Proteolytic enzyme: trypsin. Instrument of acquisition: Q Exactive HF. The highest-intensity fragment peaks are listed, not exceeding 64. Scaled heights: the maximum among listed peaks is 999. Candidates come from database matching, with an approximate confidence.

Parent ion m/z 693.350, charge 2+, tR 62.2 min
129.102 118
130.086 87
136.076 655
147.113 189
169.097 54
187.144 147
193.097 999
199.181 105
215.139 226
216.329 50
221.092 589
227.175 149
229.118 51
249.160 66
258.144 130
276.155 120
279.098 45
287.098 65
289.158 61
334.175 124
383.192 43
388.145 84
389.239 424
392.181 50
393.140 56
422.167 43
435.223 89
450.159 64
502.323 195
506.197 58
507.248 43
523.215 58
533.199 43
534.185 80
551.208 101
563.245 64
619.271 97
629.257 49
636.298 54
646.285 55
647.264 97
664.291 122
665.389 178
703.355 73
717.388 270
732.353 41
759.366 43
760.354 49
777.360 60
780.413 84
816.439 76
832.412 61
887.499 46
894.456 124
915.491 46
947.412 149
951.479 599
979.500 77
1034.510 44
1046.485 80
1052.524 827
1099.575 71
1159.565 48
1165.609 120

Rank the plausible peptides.
GYITGNDYILEK (99%)

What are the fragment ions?
129.102: y1-H2O, 130.086: y1-NH3, 136.076: Imm-Y, 147.113: y1, 187.144: int(IT-CO), 193.097: a2, 199.181: int(IL-CO), 215.139: int(IT), 221.092: b2, 227.175: int(IL), 258.144: y2-H2O, 276.155: y2, 279.098: int(DY), 287.098: int(GND), 334.175: b3, 388.145: int(TGND), 389.239: y3, 392.181: int(DYI), 393.140: int(NDY), 435.223: b4, 450.159: int(GNDY), 502.323: y4, 665.389: y5, 780.413: y6, 894.456: y7, 951.479: y8, 1034.510: y9-H2O, 1052.524: y9, 1165.609: y10
Likely co-fragmented peptide: RLTQM(ox)GIYPAVDPLASSSR (3+), giving 507.248: y5, 703.355: b6, 717.388: y7, 816.439: b7, 832.412: y8, 979.500: b8, 1099.575: y11